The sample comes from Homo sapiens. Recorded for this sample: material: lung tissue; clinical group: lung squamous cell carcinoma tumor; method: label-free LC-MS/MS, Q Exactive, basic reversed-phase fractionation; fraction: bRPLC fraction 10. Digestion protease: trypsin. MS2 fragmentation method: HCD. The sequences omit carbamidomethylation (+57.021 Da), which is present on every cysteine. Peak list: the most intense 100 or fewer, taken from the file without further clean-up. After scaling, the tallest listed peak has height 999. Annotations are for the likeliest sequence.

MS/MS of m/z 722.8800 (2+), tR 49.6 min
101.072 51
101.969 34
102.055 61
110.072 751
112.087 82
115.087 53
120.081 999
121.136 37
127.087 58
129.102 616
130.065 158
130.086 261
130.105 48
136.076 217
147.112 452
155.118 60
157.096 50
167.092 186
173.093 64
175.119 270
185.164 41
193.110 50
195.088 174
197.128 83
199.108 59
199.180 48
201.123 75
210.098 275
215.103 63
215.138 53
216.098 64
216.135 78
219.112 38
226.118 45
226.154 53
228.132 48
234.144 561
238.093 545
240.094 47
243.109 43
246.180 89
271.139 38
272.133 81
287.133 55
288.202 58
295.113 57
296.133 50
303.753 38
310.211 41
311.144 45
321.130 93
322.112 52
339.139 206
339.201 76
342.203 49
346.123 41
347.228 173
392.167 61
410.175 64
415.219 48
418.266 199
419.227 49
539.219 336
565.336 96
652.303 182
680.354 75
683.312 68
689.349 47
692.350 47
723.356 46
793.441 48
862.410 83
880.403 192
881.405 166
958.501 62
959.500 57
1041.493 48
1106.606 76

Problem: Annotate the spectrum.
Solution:
imm. F	120.081
imm. H	110.072
y1-H2O	129.102
y2	234.144
b2	238.093
y1	147.112
b5	539.219
a2	210.098
y1-NH3	130.086
b3	339.139
y4	418.266
b8	880.403
b6	652.303
y3	347.228
b8+i	881.405
y5	565.336
b3-H2O	321.130
b8-H2O	862.410
y2-H2O	216.135
y10	1106.606
y6	680.354
int. LS	201.123
int. TA	173.093
b4	410.175
imm. E	102.055
b4-H2O	392.167
int. ILD	342.203
int. FALS	419.227
int. TAEI	415.219
y1-H2O+i	130.105
y7	793.441
a3	311.144
int. FA	219.112

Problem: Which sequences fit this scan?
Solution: (carb)-GHTAEILDFALSK (prob. 0.90)